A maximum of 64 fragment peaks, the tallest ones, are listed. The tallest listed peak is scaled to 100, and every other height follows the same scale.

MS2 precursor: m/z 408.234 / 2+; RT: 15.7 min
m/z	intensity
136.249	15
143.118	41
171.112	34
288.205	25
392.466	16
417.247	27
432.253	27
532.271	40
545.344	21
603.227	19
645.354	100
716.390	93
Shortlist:
1. VALDEIR | confident
Modifications: none | Molecular formula: C35H62N10O12 | Calculated mass: 814.4549 Da | Intensity explained: 79% | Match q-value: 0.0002 | Protein match: Stage 0 sporulation protein A homolog (CPZ25_010735, A0A4P9CAD1) | Position in protein: 39-45 | Observed mass: 814.453 Da | Stretches of unproven order: I6-R7
Fragment ions: 143.12 = a2 | 171.11 = b2 | 288.21 = y2 | 417.25 = y3 | 532.27 = y4 | 645.35 = y5 | 716.39 = y6

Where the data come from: The sample originates from Eubacterium maltosivorans. Eubacterium maltosivorans, a human gut bacterium, was grown on different quaternary amines (carnitine, choline, betaine) and a further condition to identify proteins such as trimethylamine methyltransferases and bacterial microcompartment proteins involved in their degradation. Each condition was done in two biological replicates and analysed by shotgun proteomics. The peptides come from proteins digested with trypsin. Recorded with HCD fragmentation (instrument: Orbitrap Exploris 480).